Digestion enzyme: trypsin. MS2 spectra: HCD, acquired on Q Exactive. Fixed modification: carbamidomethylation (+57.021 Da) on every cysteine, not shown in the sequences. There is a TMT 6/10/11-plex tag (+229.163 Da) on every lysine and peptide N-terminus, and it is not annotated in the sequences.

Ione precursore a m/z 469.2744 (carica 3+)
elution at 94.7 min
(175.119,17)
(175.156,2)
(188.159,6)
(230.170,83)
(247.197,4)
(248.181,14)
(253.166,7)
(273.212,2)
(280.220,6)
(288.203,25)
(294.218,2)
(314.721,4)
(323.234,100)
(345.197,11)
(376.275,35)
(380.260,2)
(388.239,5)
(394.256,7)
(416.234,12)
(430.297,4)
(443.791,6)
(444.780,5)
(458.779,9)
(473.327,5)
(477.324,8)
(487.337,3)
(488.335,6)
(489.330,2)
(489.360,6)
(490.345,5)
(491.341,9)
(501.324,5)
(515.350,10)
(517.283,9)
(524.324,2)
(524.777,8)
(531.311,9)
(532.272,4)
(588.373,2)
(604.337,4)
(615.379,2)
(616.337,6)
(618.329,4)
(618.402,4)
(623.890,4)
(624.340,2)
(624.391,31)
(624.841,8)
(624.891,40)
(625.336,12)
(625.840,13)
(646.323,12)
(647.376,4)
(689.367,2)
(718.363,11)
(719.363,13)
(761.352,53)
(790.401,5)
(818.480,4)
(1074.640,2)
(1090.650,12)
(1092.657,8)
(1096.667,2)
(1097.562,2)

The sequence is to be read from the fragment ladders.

For the precursor at m/z 469.2744 in charge state 3+, the neutral mass is 1404.801 Da.

b series from the N-terminal end, starting value H+ (1.007):
b1 345.197: +344.190 = D with the terminal +229.16
b2 416.234: +71.037 = A
b3 517.283: +101.049 = T
b4 646.323: +129.040 = E
b5 761.352: +115.029 = D
What remains between the final b ion and the whole peptide (MH+, less water)? 626.45 = unidentified residues

What the steps support is DATED[626.45 Da]; they leave the rest open.

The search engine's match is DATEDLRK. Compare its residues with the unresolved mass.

626.45 = LRK(tmt) (calculated 626.443)
The whole peptide comes to 1404.798 Da, against 1404.801 measured.

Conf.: 95%
Annotation:
323.234 y3^2+
230.170 cleaved tag
761.352 b5
376.275 y1
646.323 b4
416.234 b2
345.197 b1
515.350 y2-NH3
531.311 y7^2+
517.283 b3
388.239 a2
618.329 a4
314.721 y3-NH3^2+